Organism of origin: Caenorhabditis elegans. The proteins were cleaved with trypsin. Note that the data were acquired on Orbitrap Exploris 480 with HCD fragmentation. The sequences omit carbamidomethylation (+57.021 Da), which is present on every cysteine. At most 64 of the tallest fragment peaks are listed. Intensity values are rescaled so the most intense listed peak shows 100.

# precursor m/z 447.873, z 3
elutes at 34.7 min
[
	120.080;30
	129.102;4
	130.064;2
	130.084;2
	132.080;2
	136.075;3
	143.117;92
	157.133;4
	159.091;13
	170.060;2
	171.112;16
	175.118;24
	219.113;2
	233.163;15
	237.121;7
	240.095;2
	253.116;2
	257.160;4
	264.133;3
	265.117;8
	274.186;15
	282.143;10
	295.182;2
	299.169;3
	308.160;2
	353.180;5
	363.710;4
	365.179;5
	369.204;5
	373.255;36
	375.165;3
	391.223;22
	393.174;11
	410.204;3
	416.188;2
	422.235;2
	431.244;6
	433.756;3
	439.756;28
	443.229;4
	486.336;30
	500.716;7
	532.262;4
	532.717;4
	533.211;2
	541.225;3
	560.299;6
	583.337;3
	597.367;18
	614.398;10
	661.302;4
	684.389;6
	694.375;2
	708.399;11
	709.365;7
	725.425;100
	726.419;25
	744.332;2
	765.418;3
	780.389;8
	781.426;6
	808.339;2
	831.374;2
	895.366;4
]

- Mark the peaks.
  immonium F (120.08) | y1 (175.12) | a2 (233.16) | immonium W (159.09) | y3 (369.20) | y8-17^2 (532.72) | y4 (532.26) | y7 (895.37) | y5 (661.30) | immonium Y (136.08) | y8^2 (541.23) | y7-64 (831.37) | y6 (808.34)

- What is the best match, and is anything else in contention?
  FIWSM[Oxidation]EYGHR - 0.99